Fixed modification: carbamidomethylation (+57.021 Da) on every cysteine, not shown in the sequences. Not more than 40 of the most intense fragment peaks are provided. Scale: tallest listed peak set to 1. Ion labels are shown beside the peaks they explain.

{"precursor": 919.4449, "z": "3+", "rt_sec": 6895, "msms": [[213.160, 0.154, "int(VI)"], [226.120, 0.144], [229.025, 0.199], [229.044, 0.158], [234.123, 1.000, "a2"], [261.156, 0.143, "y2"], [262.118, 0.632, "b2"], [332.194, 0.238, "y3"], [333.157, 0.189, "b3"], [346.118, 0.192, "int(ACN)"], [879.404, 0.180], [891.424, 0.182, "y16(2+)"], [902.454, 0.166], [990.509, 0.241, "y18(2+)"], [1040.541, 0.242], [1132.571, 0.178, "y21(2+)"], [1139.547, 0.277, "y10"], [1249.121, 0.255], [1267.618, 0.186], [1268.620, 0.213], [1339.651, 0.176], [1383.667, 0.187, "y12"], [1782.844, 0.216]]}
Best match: NFACNAVVVGQNVIMHQGNEEIANK
P(correct): 90%
Alternative assignments: none in contention
Formula: C116H186N36O38S2; Calculated mass: 2755.3170 Da; Share of listed intensity explained: 63%; Backbone bonds with an ion: 9 of 24; Protein match: Amidinotransferase (CELE_T22B7.3, Q23042); Protein positions: 228-252; Species: Caenorhabditis elegans; Residues whose order the peaks leave open: N1-F2, N5-V7, G10-V13, I14-M15, H16-I22, N24-K25

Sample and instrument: Sample species: Caenorhabditis elegans. The study asks how C. elegans encodes a learned salt concentration, and seeks neuronal targets of the kinase PKC-1. Neuron-specific proteins were biotinylated by pan-neuronal TurboID and enriched with streptavidin. Total and phosphopeptide profiles were then compared between pkc-1 loss-of-function mutants and worms expressing gain-of-function pkc-1 pan-neuronally, in triplicate. Young adult worms sonicated in PTS buffer; biotinylated proteins enriched on streptavidin agarose; reduced, alkylated, trypsin digested, detergent removed, C18 desalted. Sample conditions: material: whole animals, neuronal proteins labelled by TurboID; genotype: pkc-1(nj3) loss of function; pan-neuronal TurboID; time: young adult; extract: streptavidin-enriched proteins, total peptides. Peptides were generated by digestion with trypsin. Acquisition details: instrument Q Exactive HF, fragmentation HCD.